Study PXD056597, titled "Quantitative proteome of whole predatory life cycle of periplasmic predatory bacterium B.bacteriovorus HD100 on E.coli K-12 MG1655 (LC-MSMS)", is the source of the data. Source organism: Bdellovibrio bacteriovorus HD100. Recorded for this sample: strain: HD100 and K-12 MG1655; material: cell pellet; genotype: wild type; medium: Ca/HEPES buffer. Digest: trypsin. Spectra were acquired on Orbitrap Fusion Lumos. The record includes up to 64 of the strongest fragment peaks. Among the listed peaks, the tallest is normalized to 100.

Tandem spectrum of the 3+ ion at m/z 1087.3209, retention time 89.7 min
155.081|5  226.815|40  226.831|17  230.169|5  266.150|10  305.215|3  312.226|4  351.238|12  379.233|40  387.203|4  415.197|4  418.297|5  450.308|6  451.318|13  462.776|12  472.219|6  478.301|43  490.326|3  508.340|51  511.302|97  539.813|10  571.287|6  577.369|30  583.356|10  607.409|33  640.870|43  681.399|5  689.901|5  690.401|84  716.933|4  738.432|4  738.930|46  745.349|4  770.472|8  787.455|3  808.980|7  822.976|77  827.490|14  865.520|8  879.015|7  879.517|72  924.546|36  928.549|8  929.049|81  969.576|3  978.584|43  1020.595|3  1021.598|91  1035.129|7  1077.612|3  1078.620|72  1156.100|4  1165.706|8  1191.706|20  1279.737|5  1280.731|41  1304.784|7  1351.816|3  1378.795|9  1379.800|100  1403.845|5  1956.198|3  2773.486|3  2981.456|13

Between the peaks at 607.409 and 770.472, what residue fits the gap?
Delta = 163.063; match: tyrosine (Y) (residue mass 163.063).

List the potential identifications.
[TMTpro]-LK[TMTpro]EADDVPPAIVVLIGPPGYVGK[TMTpro]
Reliability: secure, 99%

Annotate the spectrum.
b7 1379.800
y7++ 511.302
y7 1021.598
b7++ 690.401
b12++ 929.049
b10++ 822.976
y8 1078.620
b11++ 879.517
y2 508.340
b8++ 738.930
b13++ 978.584
PPAIV internal 478.301
b6++ 640.870
b6 1280.731
PPAI internal 379.233
y6 924.546
y3 607.409
PPAIVV internal 577.369
y9 1191.706
y5 827.490
y1 451.318
y6++ 462.776
PPA internal 266.150
b5++ 583.356
y8++ 539.813
b5 1165.706
y4 770.472
y10 1304.784
b14++ 1035.129
PPGYVG internal 571.287
b7-H2O++ 681.399
GP internal 155.081
y11 1403.845
b1 418.297
PPGY internal 415.197
IVV internal 312.226
b9++ 787.455
tag ion 305.215
b3++ 490.326
b13-H2O++ 969.576

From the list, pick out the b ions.
b1, b3, b5, b6, b7, b8, b9, b10, b11, b12, b13 and b14.

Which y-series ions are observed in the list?
y1, y2, y3, y4, y5, y6, y7, y8, y9, y10 and y11.